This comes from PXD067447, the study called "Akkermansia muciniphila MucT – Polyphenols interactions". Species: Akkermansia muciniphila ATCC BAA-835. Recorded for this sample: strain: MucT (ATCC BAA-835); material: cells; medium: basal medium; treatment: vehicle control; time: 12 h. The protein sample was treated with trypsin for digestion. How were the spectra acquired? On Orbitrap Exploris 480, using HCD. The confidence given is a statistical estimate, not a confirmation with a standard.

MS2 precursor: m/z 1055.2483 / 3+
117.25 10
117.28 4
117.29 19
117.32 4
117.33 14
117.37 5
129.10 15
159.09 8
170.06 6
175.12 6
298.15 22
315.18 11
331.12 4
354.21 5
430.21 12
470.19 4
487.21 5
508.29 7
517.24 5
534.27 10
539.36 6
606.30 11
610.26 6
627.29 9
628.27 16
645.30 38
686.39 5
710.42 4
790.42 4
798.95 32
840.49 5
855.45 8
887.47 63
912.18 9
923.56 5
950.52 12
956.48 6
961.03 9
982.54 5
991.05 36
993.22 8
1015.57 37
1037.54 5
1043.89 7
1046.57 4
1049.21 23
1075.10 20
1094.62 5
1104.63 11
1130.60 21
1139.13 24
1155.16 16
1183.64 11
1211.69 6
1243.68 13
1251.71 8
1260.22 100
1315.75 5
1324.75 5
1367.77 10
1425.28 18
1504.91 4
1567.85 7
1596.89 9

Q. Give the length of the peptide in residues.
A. Number of residues: 28.

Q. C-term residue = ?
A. The residue is arginine (R).

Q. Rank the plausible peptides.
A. WKDSQPLTVKPSSLPQKLDKPALGPNYR (almost certain)

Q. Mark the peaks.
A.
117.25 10 ?
117.28 4 ?
117.29 19 ?
117.32 4 ?
117.33 14 ?
117.37 5 ?
129.10 15 ?
159.09 8 imm W
170.06 6 ?
175.12 6 y1
298.15 22 b2-17
315.18 11 b2
331.12 4 int DSQ
354.21 5 int PQK
430.21 12 b3
470.19 4 ?
487.21 5 ?
508.29 7 y9^2
517.24 5 b4
534.27 10 ?
539.36 6 int PLTVK
606.30 11 y5
610.26 6 ?
627.29 9 b5-18
628.27 16 b5-17
645.30 38 b5
686.39 5 y12^2
710.42 4 int PQKLDK
790.42 4 y7
798.95 32 y14^2
840.49 5 ?
855.45 8 b7
887.47 63 y8
912.18 9 y25^3
923.56 5 ?
950.52 12 y26^3
956.48 6 b8
961.03 9 b17^2
982.54 5 y18-17^2
991.05 36 y18^2
993.22 8 y27^3
1015.57 37 y9
1037.54 5 b9-18
1043.89 7 ?
1046.57 4 y19-17^2
1049.21 23 ?
1075.10 20 b19^2
1094.62 5 ?
1104.63 11 y20^2
1130.60 21 y10
1139.13 24 b20^2
1155.16 16 y21^2
1183.64 11 b10
1211.69 6 y22^2
1243.68 13 y11
1251.71 8 y23-17^2
1260.22 100 y23^2
1315.75 5 y24-17^2
1324.75 5 ?
1367.77 10 y25^2
1425.28 18 y26^2
1504.91 4 ?
1567.85 7 b14
1596.89 9 y14